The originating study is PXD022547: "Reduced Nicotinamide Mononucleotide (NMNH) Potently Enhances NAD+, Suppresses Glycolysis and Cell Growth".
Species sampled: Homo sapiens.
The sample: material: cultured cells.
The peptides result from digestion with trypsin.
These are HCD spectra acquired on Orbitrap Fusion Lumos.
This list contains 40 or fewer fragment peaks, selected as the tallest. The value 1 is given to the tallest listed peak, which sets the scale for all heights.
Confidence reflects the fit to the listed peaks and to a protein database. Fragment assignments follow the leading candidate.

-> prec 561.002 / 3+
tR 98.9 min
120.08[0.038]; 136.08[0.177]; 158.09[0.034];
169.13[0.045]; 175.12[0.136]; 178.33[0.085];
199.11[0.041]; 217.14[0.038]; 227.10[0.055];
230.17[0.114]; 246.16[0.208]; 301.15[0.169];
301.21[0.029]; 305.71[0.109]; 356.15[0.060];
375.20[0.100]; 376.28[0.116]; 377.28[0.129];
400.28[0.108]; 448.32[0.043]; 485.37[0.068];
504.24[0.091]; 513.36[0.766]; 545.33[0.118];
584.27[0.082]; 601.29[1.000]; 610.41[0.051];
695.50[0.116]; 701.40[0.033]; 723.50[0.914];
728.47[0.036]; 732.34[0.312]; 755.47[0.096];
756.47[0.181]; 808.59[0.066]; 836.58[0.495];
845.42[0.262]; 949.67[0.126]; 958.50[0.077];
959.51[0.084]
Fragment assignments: 175.12 y1 | 246.16 y2 | 375.20 y3 | 504.24 y4 | 601.29 y5 | 301.15 y5(2+) | 732.34 y6 | 845.42 y7 | 958.50 y8 | 400.28 b2 | 513.36 b3 | 610.41 b4 | 723.50 b5 | 836.58 b6 | 949.67 b7 | 158.09 y1-NH3 | 584.27 y5-NH3 | 485.37 a3 | 695.50 a5 | 808.59 a6 | 199.11 int PE-CO | 227.10 int PE | 356.15 int PEE | 230.17 tag ion | 959.51 y8 13C
Call: [TMT6plex]-LGLPLLLMPEEAR
Estimated confidence: 99%
Modified residues: a TMT 6/10/11-plex tag on the N-terminus
Chemical formula: C74[13C]4H134N17[15N]O20S
Theoretical neutral mass: 1679.9847 Da
Explained intensity: 81%
Cleavages seen: 11 of 12
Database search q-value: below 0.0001
Residues the ladder does not order: L1-G2